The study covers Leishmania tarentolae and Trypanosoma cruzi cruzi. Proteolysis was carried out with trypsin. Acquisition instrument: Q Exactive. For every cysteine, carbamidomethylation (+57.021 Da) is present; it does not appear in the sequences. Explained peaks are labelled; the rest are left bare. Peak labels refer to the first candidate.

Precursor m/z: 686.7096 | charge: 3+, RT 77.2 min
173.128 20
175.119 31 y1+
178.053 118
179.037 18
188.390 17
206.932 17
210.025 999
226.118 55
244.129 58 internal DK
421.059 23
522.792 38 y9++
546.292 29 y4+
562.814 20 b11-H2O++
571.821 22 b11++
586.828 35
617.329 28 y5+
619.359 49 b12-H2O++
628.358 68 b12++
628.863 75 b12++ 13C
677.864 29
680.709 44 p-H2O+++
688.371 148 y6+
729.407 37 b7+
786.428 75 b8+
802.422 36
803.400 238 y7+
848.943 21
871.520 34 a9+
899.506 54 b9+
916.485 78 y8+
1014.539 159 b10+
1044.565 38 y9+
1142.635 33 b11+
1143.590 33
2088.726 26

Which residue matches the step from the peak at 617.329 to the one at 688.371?
The residue mass of alanine (A) is 71.037, which matches the gap of 71.042.

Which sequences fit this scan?
RPFTGGLGLDKIN(+0.98)AAKNER
Match probability: 0.99

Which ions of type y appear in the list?
y1, y4, y5, y6, y7, y8 and y9.

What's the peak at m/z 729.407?
The signal at m/z 729.407 corresponds to b7+, namely the first 7 residues (RPFTGGL), charge 1+.

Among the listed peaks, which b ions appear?
b7, b8, b9, b10, b11 and b12.

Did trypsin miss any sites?
2, namely after K11 and K16.